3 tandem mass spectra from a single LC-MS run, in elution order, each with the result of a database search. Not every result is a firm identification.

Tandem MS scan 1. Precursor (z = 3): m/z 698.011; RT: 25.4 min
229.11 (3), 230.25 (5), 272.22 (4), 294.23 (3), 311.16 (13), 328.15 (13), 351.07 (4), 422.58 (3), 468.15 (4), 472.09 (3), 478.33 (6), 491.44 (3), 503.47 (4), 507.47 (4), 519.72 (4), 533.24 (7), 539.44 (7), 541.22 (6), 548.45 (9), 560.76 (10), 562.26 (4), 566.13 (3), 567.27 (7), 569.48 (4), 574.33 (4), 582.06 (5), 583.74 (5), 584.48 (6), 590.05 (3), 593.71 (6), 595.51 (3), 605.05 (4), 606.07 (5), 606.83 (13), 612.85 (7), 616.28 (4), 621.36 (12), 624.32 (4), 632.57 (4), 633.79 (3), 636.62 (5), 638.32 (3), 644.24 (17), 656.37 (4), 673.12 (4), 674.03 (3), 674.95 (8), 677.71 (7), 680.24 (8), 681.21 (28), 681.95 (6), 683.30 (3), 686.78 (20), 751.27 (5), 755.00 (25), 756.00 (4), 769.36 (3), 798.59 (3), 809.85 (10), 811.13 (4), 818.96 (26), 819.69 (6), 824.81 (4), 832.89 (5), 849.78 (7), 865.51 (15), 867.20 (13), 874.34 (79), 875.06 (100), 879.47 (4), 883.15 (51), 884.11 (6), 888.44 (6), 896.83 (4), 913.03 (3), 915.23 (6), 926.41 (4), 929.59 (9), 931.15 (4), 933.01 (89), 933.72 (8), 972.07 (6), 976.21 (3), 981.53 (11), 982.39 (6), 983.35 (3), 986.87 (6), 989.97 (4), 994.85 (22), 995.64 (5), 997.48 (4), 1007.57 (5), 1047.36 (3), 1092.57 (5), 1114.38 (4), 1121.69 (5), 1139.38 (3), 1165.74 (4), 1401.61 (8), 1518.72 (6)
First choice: NNVQQYHVQYEDNIVTK, confident, 99%
PTMs: none
Measured neutral mass: 2091.011 Da
Fragment assignments:
  229.11 b2
  311.16 b3-NH3
  328.15 b3
  491.44 y8^2
  567.27 b5-NH3
  574.33 y5
  605.05 y10^2
  755.00 y12^2
  809.85 y13-H2O^2
  818.96 y13^2
  874.34 y14-H2O^2 or y14-NH3^2
  883.15 y14^2
  981.53 y8
  982.39 y8+i
  1518.72 b12

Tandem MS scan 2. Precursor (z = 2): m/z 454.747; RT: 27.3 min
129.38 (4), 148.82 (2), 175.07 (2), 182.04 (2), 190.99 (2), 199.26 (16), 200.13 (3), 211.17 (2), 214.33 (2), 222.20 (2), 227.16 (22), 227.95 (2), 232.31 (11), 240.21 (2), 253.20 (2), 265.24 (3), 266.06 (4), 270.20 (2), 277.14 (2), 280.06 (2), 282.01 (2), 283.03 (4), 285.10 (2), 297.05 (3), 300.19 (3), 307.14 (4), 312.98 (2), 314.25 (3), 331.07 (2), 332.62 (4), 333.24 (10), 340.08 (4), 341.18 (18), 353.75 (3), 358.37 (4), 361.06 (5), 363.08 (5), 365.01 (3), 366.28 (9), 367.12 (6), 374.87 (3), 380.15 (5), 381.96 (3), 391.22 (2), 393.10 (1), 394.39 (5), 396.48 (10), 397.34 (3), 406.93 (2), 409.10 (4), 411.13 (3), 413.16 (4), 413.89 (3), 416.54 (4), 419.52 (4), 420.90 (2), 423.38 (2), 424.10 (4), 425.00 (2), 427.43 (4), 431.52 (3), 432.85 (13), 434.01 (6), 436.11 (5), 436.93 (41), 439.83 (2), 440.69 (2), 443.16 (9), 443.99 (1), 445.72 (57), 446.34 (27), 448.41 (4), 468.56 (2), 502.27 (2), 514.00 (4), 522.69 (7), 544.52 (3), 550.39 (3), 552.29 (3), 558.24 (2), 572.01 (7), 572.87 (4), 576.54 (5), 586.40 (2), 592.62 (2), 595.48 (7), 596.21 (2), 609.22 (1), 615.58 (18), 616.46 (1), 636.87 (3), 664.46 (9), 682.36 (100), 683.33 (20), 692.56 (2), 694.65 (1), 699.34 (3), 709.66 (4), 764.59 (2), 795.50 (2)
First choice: no reliable match
Measured neutral mass: 907.479 Da

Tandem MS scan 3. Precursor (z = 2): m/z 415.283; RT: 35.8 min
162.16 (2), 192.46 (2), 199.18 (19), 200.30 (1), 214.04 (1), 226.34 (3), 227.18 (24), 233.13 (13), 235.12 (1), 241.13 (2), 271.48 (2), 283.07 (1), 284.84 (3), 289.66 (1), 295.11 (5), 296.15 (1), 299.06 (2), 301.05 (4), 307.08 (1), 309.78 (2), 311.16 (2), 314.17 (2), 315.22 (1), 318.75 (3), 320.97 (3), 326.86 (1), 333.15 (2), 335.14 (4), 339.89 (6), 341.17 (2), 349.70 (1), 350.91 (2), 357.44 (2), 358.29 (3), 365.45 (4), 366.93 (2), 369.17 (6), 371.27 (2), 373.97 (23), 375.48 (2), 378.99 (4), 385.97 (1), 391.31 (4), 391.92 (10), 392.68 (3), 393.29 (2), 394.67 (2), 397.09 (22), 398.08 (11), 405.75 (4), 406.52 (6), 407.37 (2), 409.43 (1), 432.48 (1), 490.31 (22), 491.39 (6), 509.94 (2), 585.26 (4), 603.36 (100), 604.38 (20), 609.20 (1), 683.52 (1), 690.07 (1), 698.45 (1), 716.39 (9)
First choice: ILIPFVK, leaning, 70%
Measured neutral mass: 828.551 Da
Fragment assignments:
  199.18 a2
  227.18 b2
  490.31 y4
  491.39 y4+i
  603.36 y5
  604.38 y5+i
  716.39 y6

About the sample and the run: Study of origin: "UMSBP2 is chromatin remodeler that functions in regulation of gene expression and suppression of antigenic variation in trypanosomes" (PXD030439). The sample derives from Trypanosoma brucei. The study examines whether the Trypanosoma brucei zinc-finger protein UMSBP2 acts as a chromatin remodeler. Proteins binding UMSBP2 were captured from cell lysate on an affinity column carrying UMSBP2, eluted with high salt, separated by SDS-PAGE, and gel bands were identified by LC-MS/MS. Conditions of this sample: material: cell lysate; treatment: affinity pull-down with TbUMSBP2 bait; extract: high-salt eluate, SDS-PAGE gel band, tryptic digest. The protease here was trypsin. Tandem mass spectra were obtained on LTQ Orbitrap by means of CID fragmentation. The fragment scans are low resolution (about ±0.5 m/z).